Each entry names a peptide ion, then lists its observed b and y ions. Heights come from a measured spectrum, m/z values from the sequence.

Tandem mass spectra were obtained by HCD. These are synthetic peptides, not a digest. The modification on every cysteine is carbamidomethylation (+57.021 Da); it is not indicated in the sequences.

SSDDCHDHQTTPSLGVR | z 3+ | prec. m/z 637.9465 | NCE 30
peak(175.0713, 14) "b2+";
peak(175.1190, 5) "y1+";
peak(290.0983, 2) "b3+";
peak(314.6925, 23) "y6++";
peak(331.2088, 5) "y3+";
peak(365.2163, 4) "y7++";
peak(405.1252, 5) "b4+";
peak(444.2929, 6) "y4+";
peak(477.6540, 5) "b8++";
peak(531.3250, 8) "y5+";
peak(541.6832, 28) "b9++";
peak(548.2989, 3) "y10++";
peak(592.2071, 19) "b10++";
peak(605.8124, 2) "y11++";
peak(628.3777, 100) "y6+";
peak(642.7309, 10) "b11++";
peak(674.3419, 11) "y12++";
peak(729.4254, 23) "y7+";
peak(754.3572, 10) "y13++";
peak(811.8706, 23) "y14++";
peak(817.2417, 6) "b7+";
peak(830.4730, 29) "y8+";
peak(869.3841, 35) "y15++";
peak(912.9001, 7) "y16++";
peak(954.3007, 14) "b8+";
peak(958.5316, 6) "y9+";
peak(1082.3593, 2) "b9+";
peak(1210.6174, 2) "y11+"

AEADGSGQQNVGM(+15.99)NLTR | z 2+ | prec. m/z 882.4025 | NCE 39
peak(175.1190, 52) "y1+";
peak(201.0870, 100) "b2+";
peak(272.1241, 14) "b3+";
peak(276.1666, 41) "y2+";
peak(387.1510, 7) "b4+";
peak(389.2507, 21) "y3+";
peak(444.1725, 3) "b5+";
peak(503.2936, 40) "y4+";
peak(650.3290, 7) "y5+";
peak(689.3306, 3) "y13++";
peak(707.3505, 72) "y6+";
peak(716.2845, 3) "b8+";
peak(806.4189, 22) "y7+";
peak(920.4619, 26) "y8+";
peak(1048.5204, 14) "y9+";
peak(1176.5790, 3) "y10+";
peak(1233.6005, 7) "y11+";
peak(1320.6324, 3) "y12+";
peak(1377.6539, 3) "y13+"

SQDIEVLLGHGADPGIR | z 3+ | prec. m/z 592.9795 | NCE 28
peak(175.1190, 3) "y1+";
peak(216.0979, 33) "b2+";
peak(331.1248, 24) "b3+";
peak(411.7145, 5) "y8++";
peak(440.2252, 6) "y9++";
peak(442.2773, 100) "y4+";
peak(444.2089, 2) "b4+";
peak(496.7672, 7) "y10++";
peak(553.3093, 11) "y11++";
peak(557.3042, 2) "y5+";
peak(575.2986, 1) "b11++";
peak(602.8435, 11) "y12++";
peak(628.3413, 1) "y6+";
peak(667.3647, 23) "y13++";
peak(685.3628, 12) "y7+";
peak(723.9068, 13) "y14++";
peak(781.4203, 46) "y15++";
peak(822.4217, 6) "y8+";
peak(879.4431, 17) "y9+";
peak(992.5272, 7) "y10+";
peak(1105.6113, 3) "y11+"

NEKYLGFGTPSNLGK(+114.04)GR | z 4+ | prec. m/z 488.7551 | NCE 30
peak(175.1190, 4) "y1+";
peak(232.1404, 12) "y2+";
peak(237.6428, 4) "y3++";
peak(244.0928, 8) "b2+";
peak(266.1535, 5) "y4++";
peak(268.1292, 3) "b4++";
peak(314.8420, 5) "y8+++";
peak(322.6956, 3) "y5++";
peak(372.1878, 4) "b3+";
peak(379.7170, 2) "y6++";
peak(423.2330, 3) "y7++";
peak(455.2269, 2) "b8++";
peak(471.7594, 100) "y8++";
peak(474.2783, 17) "y3+";
peak(505.7507, 4) "b9++";
peak(522.2833, 7) "y9++";
peak(531.2997, 95) "y4+";
peak(535.2511, 12) "b4+";
peak(550.7940, 3) "y10++";
peak(644.3839, 20) "y5+";
peak(648.3351, 6) "b5+";
peak(652.8389, 2) "y12++";
peak(705.3566, 22) "b6+";
peak(758.4268, 22) "y6+";
peak(845.4588, 24) "y7+";
peak(852.4250, 4) "b7+";
peak(909.4465, 6) "b8+";
peak(942.5115, 19) "y8+";
peak(1010.4942, 4) "b9+"

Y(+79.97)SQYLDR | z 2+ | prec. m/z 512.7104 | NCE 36
peak(175.1190, 70) "y1+";
peak(290.1459, 45) "y2+";
peak(331.0690, 20) "b2+";
peak(403.2299, 60) "y3+";
peak(459.1275, 19) "b3+";
peak(566.2933, 100) "y4+";
peak(622.1909, 1) "b4+";
peak(694.3519, 32) "y5+";
peak(781.3839, 30) "y6+"

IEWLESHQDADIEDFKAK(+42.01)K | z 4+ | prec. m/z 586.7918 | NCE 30
peak(147.1128, 16) "y1+";
peak(243.1339, 68) "b2+";
peak(317.2183, 10) "y2+";
peak(332.2130, 30) "y5++";
peak(388.2554, 23) "y3+";
peak(389.7265, 12) "y6++";
peak(429.2133, 14) "b3+";
peak(454.2478, 9) "y7++";
peak(510.7899, 32) "y8++";
peak(516.3504, 12) "y4+";
peak(529.5985, 5) "y13+++";
peak(558.6092, 19) "y14+++";
peak(568.3033, 11) "y9++";
peak(601.6234, 21) "y15+++";
peak(603.8219, 9) "y10++";
peak(639.3181, 57) "y16+++";
peak(661.3353, 10) "y11++";
peak(663.4188, 20) "y5+";
peak(701.3445, 100) "y17+++";
peak(725.3646, 9) "y12++";
peak(744.3587, 27) "y18+++";
peak(778.4457, 30) "y6+";
peak(793.8941, 22) "y13++";
peak(837.4101, 25) "y14++";
peak(901.9314, 44) "y15++";
peak(907.4883, 34) "y7+";
peak(958.4734, 23) "y16++";
peak(978.9523, 2) "b16++";
peak(1020.5724, 8) "y8+";
peak(1135.5994, 5) "y9+";
peak(1324.5804, 2) "b11+";
peak(1449.7220, 2) "y12+"

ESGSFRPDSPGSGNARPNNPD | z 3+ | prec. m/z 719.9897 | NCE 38
peak(134.0448, 3) "y1+";
peak(217.0819, 4) "b2+";
peak(231.0975, 100) "y2+";
peak(345.1405, 2) "y3+";
peak(361.1354, 1) "b4+";
peak(556.2361, 4) "y5+";
peak(598.2762, 2) "y12++";
peak(664.3049, 6) "b6+";
peak(712.3373, 5) "y6+";
peak(761.3577, 1) "b7+";
peak(783.3744, 9) "y7+";
peak(801.8664, 7) "b16++";
peak(825.8826, 2) "y16++";
peak(876.3846, 27) "b8+";
peak(897.4173, 6) "y8+";
peak(899.4168, 6) "y17++";
peak(907.4142, 11) "b18++";
peak(942.9328, 2) "y18++";
peak(954.4388, 12) "y9+";
peak(963.4166, 11) "b9+";
peak(964.4357, 19) "b19++";
peak(971.4435, 9) "y19++";
peak(1014.9595, 5) "y20++";
peak(1041.4708, 5) "y10+";
peak(1098.4923, 10) "y11+";
peak(1117.4908, 2) "b11+";
peak(1195.5450, 3) "y12+";
peak(1261.5443, 2) "b13+";
peak(1282.5770, 4) "y13+"

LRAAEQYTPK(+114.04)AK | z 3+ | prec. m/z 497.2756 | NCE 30
peak(147.1128, 7) "y1+";
peak(279.1739, 16) "y4++";
peak(329.6978, 4) "y5++";
peak(335.1876, 9) "b6++";
peak(411.2294, 7) "y6++";
peak(412.2667, 7) "b4+";
peak(416.7192, 3) "b7++";
peak(460.2878, 9) "y3+";
peak(467.2431, 10) "b8++";
peak(541.3093, 26) "b5+";
peak(557.3406, 100) "y4+";
peak(658.3882, 21) "y5+";
peak(669.3679, 48) "b6+";
peak(688.8677, 7) "y11++";
peak(821.4516, 11) "y6+";
peak(832.4312, 22) "b7+";
peak(933.4789, 4) "b8+"

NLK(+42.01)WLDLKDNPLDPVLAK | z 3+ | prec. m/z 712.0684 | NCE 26
peak(147.1128, 4) "y1+";
peak(218.1499, 9) "y2+";
peak(228.1343, 17) "b2+";
peak(331.2340, 7) "y3+";
peak(398.2398, 65) "b3+";
peak(426.7631, 21) "y8++";
peak(483.7846, 2) "y9++";
peak(527.3552, 51) "y5+";
peak(584.3191, 12) "b4+";
peak(584.8217, 3) "b9++";
peak(605.3455, 10) "y11++";
peak(641.8431, 3) "b10++";
peak(642.3821, 17) "y6+";
peak(661.8876, 21) "y12++";
peak(697.4032, 6) "b5+";
peak(719.4010, 24) "y13++";
peak(755.4662, 6) "y7+";
peak(775.9431, 38) "y14++";
peak(804.4250, 2) "b13++";
peak(812.4301, 3) "b6+";
peak(852.5189, 26) "y8+";
peak(868.9827, 100) "y15++";
peak(925.5142, 3) "b7+";
peak(954.0355, 63) "y16++";
peak(966.5618, 6) "y9+";
peak(1081.5887, 13) "y10+";
peak(1168.6361, 2) "b9+";
peak(1209.6837, 3) "y11+";
peak(1282.6790, 4) "b10+";
peak(1322.7678, 1) "y12+";
peak(1437.7948, 2) "y13+"

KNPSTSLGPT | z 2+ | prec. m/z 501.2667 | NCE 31
peak(120.0655, 18) "y1+";
peak(217.1183, 100) "y2+";
peak(243.1452, 7) "b2+";
peak(274.1397, 32) "y3+";
peak(387.2238, 3) "y4+";
peak(393.2112, 2) "b8++";
peak(427.2299, 3) "b4+";
peak(474.2558, 5) "y5+";
peak(528.2776, 3) "b5+";
peak(615.3097, 8) "b6+";
peak(728.3937, 17) "b7+";
peak(759.3883, 7) "y8+";
peak(785.4152, 43) "b8+"

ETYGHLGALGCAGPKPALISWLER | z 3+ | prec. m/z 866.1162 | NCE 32
peak(175.1190, 18) "y1+";
peak(231.0975, 6) "b2+";
peak(304.1616, 3) "y2+";
peak(417.2456, 2) "y3+";
peak(451.1823, 2) "b4+";
peak(542.8111, 3) "y9++";
peak(588.2413, 25) "b5+";
peak(603.3250, 4) "y4+";
peak(683.8957, 8) "y12++";
peak(690.3569, 14) "y5+";
peak(701.3253, 19) "b6+";
peak(719.4142, 6) "y13++";
peak(758.3468, 4) "b7+";
peak(799.4296, 6) "y14++";
peak(803.4410, 11) "y6+";
peak(827.9403, 19) "y15++";
peak(829.3839, 6) "b8+";
peak(884.4824, 14) "y16++";
peak(897.4538, 2) "b18++";
peak(916.5251, 11) "y7+";
peak(920.0009, 13) "y17++";
peak(942.4680, 7) "b9+";
peak(948.5117, 100) "y18++";
peak(953.9958, 2) "b19++";
peak(987.5622, 7) "y8+";
peak(999.4894, 3) "b10+";
peak(1005.0536, 61) "y19++";
peak(1073.5831, 12) "y20++";
peak(1084.6150, 97) "y9+";
peak(1102.0939, 14) "y21++";
peak(1159.5200, 4) "b11+";
peak(1183.6255, 7) "y22++";
peak(1212.7100, 3) "y10+";
peak(1230.5571, 3) "b12+";
peak(1287.5786, 11) "b13+";
peak(1309.7627, 12) "y11+";
peak(1366.7842, 16) "y12+";
peak(1437.8213, 5) "y13+";
peak(1597.8519, 2) "y14+";
peak(1654.8734, 2) "y15+"